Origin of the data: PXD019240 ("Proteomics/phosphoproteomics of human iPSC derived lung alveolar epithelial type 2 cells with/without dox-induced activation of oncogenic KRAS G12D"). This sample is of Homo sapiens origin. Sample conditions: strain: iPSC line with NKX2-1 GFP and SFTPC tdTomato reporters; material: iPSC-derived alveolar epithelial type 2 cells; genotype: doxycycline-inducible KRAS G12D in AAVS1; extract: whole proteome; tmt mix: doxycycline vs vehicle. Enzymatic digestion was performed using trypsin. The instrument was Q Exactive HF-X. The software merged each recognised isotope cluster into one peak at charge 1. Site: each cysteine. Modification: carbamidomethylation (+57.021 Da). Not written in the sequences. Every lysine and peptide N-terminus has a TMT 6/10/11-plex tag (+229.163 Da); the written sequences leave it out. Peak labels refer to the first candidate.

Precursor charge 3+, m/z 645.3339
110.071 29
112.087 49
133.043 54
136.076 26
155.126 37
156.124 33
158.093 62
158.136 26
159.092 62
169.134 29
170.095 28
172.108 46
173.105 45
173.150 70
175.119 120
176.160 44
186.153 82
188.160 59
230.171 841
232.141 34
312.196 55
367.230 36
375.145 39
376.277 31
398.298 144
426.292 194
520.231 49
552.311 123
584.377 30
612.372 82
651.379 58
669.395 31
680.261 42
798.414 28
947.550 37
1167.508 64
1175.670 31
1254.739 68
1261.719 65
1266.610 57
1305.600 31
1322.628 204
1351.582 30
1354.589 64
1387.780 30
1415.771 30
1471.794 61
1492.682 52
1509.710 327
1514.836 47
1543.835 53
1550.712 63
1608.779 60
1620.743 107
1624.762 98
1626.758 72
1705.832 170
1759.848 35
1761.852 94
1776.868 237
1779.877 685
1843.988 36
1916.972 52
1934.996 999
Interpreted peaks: 230.171 cleaved tag, 1322.628 y11, 426.292 b2, 398.298 a2, 175.119 y1, 612.372 b3, 1254.739 b8, 159.092 Imm-W, 158.093 y1-NH3, 1471.794 b10, 651.379 b4-H2O, 133.043 Imm-C(cam), 112.087 Imm-R-NH3, 520.231 y5, 680.261 y6, 375.145 y3-NH3, 232.141 y2, 1305.600 y11-NH3, 669.395 b4, 584.377 a3
Plausible peptides:
  PVWGGGNKCGACGR [0.99]
Mods: only the fixed ones; Molecular formula: C76[13C]8H134N24[15N]2O22S2; Calculated monoisotopic mass: 1932.9817 Da; Precursor mass error: -0.9 ppm; Explained intensity: 34%; Backbone bonds with an ion: 8 of 13; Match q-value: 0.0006; Taxon: Homo sapiens; Neutral mass: 1932.980 Da; Stretches of unproven order: P1-V2, G5-K8, A11-C12